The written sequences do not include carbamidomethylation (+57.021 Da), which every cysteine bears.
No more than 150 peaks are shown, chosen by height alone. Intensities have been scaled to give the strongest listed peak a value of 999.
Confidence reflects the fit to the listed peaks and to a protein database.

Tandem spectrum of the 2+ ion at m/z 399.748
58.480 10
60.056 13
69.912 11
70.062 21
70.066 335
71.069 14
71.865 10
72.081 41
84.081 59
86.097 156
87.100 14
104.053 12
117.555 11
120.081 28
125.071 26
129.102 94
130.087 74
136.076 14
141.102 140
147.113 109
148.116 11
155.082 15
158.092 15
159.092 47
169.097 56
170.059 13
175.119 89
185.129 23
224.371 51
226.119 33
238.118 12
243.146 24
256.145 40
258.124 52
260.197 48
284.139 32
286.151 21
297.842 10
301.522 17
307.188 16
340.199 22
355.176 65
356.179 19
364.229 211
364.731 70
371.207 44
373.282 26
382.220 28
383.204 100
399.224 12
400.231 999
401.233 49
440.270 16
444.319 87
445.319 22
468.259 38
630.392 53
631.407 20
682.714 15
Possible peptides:
- APWALLK (prob. 99%)
Mods: none
Theoretical neutral mass: 797.4800 Da
Share of listed intensity explained: 53%
Protein match: SGNH/GDSL hydrolase family protein (OGH68_14160, A0ABY6IHM2)
Residues: 300-306
Protein's organism: Streptomyces peucetius
Annotation: P immonium 70.07; P immonium M+1 71.07; K-NH3 immonium 84.08; L/I immonium 86.10; L/I immonium M+1 87.10; y1-H2O 129.10; y1-NH3 130.09; a2 141.10; y1 147.11; y1 M+1 148.12; W immonium 159.09; b2 169.10; AL internal 185.13; PW-CO internal 256.15; WA internal 258.12; y2 260.20; PW internal 284.14; y5-NH3++ 307.19; b3 355.18; b3 M+1 356.18; y6++ 364.23; y6++ M+1 364.73; WAL internal 371.21; y3 373.28; y4 444.32; y4 M+1 445.32; PWAL internal 468.26; y5 630.39

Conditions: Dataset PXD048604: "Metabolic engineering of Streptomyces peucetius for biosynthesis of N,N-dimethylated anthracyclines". This one is from Streptomyces peucetius subsp. caesius. The industrial Streptomyces peucetius strain G001 was engineered with aclarubicin and rhodomycin pathway genes and a dnrS deletion to produce N,N-dimethylated anthracyclines. Label-free quantitative proteomics of the engineered strain MAG304, grown in E1 medium and harvested after 2, 3 or 4 days, was used to check whether the P450 DoxA is abundant enough. Cleaved with trypsin. Tandem mass spectra were obtained on Q Exactive HF by means of HCD fragmentation.